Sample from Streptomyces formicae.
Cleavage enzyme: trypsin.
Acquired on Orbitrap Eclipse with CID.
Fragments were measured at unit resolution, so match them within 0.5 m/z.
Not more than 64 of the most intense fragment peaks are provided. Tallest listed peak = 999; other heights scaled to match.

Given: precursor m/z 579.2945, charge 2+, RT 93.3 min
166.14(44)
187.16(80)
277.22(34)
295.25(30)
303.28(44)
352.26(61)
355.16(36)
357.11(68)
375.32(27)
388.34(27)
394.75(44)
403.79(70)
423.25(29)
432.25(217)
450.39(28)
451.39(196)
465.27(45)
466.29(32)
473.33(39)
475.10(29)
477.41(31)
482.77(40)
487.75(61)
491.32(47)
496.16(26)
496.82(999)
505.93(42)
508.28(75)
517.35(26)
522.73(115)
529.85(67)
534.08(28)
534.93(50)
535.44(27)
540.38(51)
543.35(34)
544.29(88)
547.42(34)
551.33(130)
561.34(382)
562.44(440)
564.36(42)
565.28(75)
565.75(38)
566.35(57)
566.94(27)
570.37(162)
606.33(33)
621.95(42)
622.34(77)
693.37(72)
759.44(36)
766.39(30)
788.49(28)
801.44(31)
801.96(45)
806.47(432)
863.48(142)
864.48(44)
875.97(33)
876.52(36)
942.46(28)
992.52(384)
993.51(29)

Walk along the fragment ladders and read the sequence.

The precursor is at m/z 579.2945, its charge is 2+, and its neutral mass is 1156.574 Da.

Starting from water plus a proton (19.018), the y series reads from the C-terminus:
y1 166.14: +147.12 = F
y2 295.25: +129.11 = E
y3 352.26: +57.01 = G
y4 465.27: +113.01 = L/I
The gap from the last y ion to the whole peptide (MH+) is 692.31, which corresponds to unidentified residues

b ladder, read from the N-terminal end, beginning with a proton (1.007):
b1 491.32: +490.31 = W with the terminal +304.21
b2 606.33: +115.01 = D
b3 693.37: +87.04 = S
b4 806.47: +113.10 = L/I
b5 863.48: +57.01 = G
b6 992.52: +129.04 = E
Last b -> MH+ - H2O (whole peptide): 147.05 = F

Peptide: [TMTpro]-WDSLGEF | calculated mass: 1156.573 Da. Telling L from I takes more than these masses.

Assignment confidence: near certain, 99%
Peaks accounted for:
- b4, 806.47
- b6, 992.52
- precursor-H2O++, 570.37
- b5, 863.48
- b3, 693.37
- y3, 352.26
- b1, 491.32
- y4, 465.27
- b5 isotope, 864.48
- y1, 166.14
- y2-H2O, 277.22
- b2, 606.33
- y2, 295.25
- b6 isotope, 993.51
- b4-H2O, 788.49